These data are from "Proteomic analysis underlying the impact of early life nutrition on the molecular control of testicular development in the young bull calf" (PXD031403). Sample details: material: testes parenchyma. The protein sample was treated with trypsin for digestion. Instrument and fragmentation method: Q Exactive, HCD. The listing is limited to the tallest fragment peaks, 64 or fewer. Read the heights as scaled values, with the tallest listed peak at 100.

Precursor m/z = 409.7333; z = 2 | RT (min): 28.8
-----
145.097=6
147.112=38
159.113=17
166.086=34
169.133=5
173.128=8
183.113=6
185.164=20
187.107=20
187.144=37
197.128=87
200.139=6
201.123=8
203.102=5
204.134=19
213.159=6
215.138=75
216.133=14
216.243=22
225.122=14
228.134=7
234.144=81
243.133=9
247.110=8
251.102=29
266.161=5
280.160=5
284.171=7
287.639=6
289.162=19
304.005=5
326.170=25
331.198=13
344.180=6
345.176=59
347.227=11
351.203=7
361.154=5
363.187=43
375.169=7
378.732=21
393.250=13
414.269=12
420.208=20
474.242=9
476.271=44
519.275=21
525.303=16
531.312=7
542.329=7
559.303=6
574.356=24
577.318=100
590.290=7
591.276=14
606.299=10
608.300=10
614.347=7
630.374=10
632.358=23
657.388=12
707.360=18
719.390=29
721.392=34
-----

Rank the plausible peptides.
VSLVTDGK
P(correct): 0.99

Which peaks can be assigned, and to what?
147.112 (y1), 719.390 (y7), 632.358 (y6), 519.275 (y5), 420.208 (y4), 187.107 (b2), 204.134 (y2), 159.113 (a2), 614.347 (y6-H2O)

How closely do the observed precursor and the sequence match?
Since the calculated m/z is 409.7345, the error works out to -3.0 ppm.

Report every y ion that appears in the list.
y1, y2, y4, y5, y6 and y7.